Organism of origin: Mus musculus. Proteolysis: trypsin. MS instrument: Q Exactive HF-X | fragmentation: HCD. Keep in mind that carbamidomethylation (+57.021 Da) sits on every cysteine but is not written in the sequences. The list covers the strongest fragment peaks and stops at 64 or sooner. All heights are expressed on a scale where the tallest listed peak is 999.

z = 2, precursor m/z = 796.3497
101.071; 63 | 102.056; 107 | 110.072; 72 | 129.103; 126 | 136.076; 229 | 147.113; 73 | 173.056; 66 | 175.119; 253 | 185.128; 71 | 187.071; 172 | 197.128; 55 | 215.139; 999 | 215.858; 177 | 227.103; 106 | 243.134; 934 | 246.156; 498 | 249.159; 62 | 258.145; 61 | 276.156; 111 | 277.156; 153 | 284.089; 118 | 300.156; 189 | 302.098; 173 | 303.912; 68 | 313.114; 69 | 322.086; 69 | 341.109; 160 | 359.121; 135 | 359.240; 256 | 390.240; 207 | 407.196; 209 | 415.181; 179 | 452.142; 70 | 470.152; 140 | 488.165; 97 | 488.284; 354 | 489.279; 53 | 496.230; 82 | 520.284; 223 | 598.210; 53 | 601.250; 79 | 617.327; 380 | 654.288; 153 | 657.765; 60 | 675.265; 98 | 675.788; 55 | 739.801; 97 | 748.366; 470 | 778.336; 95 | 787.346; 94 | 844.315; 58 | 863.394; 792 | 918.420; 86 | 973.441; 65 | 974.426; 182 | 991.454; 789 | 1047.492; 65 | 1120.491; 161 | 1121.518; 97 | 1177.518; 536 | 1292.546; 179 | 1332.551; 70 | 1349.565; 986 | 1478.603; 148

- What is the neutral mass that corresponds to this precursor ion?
  1590.685 Da. Working: subtract the proton mass 1.00728 from the m/z, then multiply by 2.

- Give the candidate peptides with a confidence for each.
  IEGDGEQDMEEIAR - secure, 99%

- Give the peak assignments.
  {"Q immonium": 101.071, "E immonium": 102.056, "int. GD": 173.056, "y1": 175.119, "int. IA": 185.128, "int. EG": 187.071, "a2": 215.139, "b2": 243.134, "y2": 246.156, "int. EGD-18": 284.089, "b3": 300.156, "int. EGD": 302.098, "int. EGDG": 359.121, "y3": 359.240, "b4": 415.181, "y4": 488.284, "y8^2": 496.230, "b6": 601.250, "y5": 617.327, "y13^2": 739.801, "y6": 748.366, "prec-18^2": 787.346, "y7": 863.394, "y8-18": 973.441, "y8-17": 974.426, "y8": 991.454, "y9": 1120.491, "y10": 1177.518, "y11": 1292.546, "y12": 1349.565, "y13": 1478.603}